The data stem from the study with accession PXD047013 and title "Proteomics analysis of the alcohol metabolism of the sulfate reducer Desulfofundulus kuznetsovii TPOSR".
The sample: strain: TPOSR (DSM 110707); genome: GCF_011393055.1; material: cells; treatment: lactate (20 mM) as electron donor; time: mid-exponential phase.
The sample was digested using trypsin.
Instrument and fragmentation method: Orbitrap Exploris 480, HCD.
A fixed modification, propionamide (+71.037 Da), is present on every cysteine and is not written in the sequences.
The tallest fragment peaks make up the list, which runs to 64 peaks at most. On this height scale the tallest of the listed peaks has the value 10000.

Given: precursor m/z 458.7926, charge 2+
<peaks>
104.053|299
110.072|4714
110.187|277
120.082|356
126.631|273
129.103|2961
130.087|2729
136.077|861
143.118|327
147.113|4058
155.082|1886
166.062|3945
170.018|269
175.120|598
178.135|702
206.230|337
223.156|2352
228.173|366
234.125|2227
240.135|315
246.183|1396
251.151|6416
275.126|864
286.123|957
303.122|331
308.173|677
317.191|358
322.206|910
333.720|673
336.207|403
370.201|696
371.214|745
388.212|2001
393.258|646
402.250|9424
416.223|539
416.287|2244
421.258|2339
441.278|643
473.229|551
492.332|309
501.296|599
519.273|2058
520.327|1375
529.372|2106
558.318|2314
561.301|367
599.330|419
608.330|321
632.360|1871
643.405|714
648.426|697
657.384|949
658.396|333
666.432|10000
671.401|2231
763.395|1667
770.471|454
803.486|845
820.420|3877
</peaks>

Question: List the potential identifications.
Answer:
1. IHHIGIVK - confident

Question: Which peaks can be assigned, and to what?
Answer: imm. H = 110.072 | y1-18 = 129.103 | y1-17 = 130.087 | y1 = 147.113 | a2 = 223.156 | y2-18 = 228.173 | y2 = 246.183 | b2 = 251.151 | internal HH = 275.126 | internal HIG = 308.173 | y6^2 = 333.720 | b6^2 = 336.207 | b3-18 = 370.201 | b3 = 388.212 | y7^2 = 402.250 | y4 = 416.287 | internal HIGI = 421.258 | b4 = 501.296 | y5 = 529.372 | b5 = 558.318 | a6 = 643.405 | y6 = 666.432 | b6 = 671.401 | b7 = 770.471 | y7 = 803.486

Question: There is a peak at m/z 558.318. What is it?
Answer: That peak, m/z 558.318, is b5: the first 5 residues (IHHIG), charge 1+.

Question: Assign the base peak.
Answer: The peak at m/z 666.432 comes from y6, that is, the last 6 residues (HIGIVK), charge 1+.

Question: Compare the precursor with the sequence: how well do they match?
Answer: +5.7 ppm, based on a calculated m/z of 458.7900.